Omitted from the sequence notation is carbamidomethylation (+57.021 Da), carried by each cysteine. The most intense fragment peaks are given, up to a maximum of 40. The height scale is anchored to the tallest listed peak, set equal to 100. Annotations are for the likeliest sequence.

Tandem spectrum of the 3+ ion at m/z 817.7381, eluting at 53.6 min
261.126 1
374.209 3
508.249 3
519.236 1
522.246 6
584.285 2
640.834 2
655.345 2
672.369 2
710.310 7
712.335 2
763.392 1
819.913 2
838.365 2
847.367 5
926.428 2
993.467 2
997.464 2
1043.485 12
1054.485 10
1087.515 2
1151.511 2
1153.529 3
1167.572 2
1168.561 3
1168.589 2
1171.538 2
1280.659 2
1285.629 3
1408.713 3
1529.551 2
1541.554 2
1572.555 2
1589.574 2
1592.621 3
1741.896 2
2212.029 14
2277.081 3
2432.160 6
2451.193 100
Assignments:
* 508.249 = y4
* 710.310 = y6 +SD
* 847.367 = y7 +H
* 1043.485 = y9 +PV
* 522.246 = y9^2
* 1171.538 = y10 +Q
* 763.392 = y14^2
* 712.335 = b7
* 926.428 = b9 +VD
* 997.464 = b10 +A
* 1054.485 = b11 +G
* 1167.572 = b12 +L
* 584.285 = b12^2
* 1280.659 = b13 +L
* 640.834 = b13^2
* 1408.713 = b14 +Q
* 1741.896 = b17 +PVH
* 2277.081 = b22
* 1153.529 = y10-H2O
* 519.236 = b11-NH3^2
* 2451.193 = precursor
Peptide: RPGGQTDVDAGLLQPVHSDAFDR [0.99]
Modified residues: none | Molecular formula: C104H163N33O36 | Matched intensity: 76% | Source protein: Fibronectin (fn1a, A0A8C9XY41) | Residues: 2377-2399 | Observed mass: 2450.192 Da | Order not fixed by the main ion series: R1-D7, V8-D9, P15-V16, S18-D19, A20-D22

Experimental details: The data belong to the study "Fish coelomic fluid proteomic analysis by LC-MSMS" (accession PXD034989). The protein sample was treated with trypsin for digestion. The instrument used was timsTOF Pro.